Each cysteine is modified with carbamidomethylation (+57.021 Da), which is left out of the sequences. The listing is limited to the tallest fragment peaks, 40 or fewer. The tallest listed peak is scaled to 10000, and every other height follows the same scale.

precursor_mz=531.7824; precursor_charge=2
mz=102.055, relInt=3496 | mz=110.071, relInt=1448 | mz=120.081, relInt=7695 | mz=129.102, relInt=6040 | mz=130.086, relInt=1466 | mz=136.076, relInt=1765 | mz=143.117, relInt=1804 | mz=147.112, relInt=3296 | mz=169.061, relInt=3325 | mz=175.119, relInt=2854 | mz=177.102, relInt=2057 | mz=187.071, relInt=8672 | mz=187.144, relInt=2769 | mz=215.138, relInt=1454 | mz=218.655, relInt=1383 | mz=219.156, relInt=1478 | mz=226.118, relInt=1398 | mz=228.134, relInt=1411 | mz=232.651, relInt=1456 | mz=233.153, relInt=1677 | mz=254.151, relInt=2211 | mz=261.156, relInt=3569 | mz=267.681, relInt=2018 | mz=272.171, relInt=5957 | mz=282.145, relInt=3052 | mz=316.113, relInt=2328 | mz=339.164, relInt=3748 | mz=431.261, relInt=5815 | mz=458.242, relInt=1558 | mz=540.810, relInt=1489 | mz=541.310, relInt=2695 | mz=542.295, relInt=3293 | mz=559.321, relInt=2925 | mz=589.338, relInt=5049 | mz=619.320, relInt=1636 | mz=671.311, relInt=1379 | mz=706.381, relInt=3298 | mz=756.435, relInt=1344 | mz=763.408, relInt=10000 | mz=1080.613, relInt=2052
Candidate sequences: {"EGLGFQGLNK": 0.99}
Precursor mass error: -0.3 ppm
Intensity explained: 59%
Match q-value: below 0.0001
Protein match: Mitochondrial 2-oxodicarboxylate carrier (Slc25a21, Q8BZ09)
Measured neutral mass: 1061.550 Da
Residues the ladder does not order: E1-G2, G7-L8
Fragment matches: y1 147.112; y2 261.156; y4 431.261; y5 559.321; y6 706.381; y7 763.408; b2 187.071; y1-H2O 129.102; y1-NH3 130.086; y5-NH3 542.295; b2-H2O 169.061; b3-H2O 282.145; b4-H2O 339.164; b7-H2O 671.311; a1 102.055; int LN 228.134; F immonium 120.081

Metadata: The sample was prepared from Mus musculus. The sample: genotype: wild type; material: spleen; extract: integral membrane fraction (carbonate-extracted); time: adult. Proteins were digested with trypsin.